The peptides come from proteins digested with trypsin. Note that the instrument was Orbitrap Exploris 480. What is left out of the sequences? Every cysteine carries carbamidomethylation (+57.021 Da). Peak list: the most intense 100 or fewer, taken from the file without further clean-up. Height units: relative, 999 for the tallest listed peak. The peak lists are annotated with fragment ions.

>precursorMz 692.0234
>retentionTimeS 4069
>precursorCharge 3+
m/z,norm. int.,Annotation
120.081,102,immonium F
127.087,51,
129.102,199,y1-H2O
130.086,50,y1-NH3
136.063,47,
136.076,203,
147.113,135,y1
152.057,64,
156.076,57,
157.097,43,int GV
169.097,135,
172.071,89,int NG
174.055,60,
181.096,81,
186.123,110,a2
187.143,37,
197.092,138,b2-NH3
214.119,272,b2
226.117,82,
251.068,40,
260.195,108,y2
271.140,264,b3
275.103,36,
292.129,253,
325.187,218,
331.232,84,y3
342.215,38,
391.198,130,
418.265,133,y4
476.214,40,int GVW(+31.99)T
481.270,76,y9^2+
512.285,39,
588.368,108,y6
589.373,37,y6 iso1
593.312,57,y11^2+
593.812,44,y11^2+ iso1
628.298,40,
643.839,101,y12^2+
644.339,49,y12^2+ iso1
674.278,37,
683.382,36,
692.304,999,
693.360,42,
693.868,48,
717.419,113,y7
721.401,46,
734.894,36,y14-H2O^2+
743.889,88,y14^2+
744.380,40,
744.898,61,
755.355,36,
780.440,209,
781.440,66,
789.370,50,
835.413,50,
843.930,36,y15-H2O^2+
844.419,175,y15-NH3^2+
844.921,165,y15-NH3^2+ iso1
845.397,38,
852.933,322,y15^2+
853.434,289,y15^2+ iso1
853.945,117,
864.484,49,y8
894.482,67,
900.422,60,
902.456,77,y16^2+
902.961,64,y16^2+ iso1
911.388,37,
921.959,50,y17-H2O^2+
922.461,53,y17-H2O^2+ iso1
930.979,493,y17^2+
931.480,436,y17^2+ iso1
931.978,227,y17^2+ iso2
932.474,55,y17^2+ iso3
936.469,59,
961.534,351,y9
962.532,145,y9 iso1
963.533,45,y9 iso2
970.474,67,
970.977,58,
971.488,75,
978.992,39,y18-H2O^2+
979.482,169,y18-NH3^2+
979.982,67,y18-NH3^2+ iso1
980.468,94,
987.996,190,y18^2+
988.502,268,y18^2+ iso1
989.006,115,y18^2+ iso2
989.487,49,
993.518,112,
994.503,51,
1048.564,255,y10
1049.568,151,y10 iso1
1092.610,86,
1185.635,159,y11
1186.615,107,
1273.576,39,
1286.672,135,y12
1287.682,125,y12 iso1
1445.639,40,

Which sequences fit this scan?
VNGVW(+31.99)TVTHSPFEGLSALK
P(correct): 90%
Not ruled out: n/a

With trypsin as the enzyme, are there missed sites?
No site was missed.

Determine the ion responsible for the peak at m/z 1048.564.
The m/z 1048.564 peak is y10, meaning the last 10 residues (SPFEGLSALK), charge 1+.

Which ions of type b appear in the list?
b2 and b3.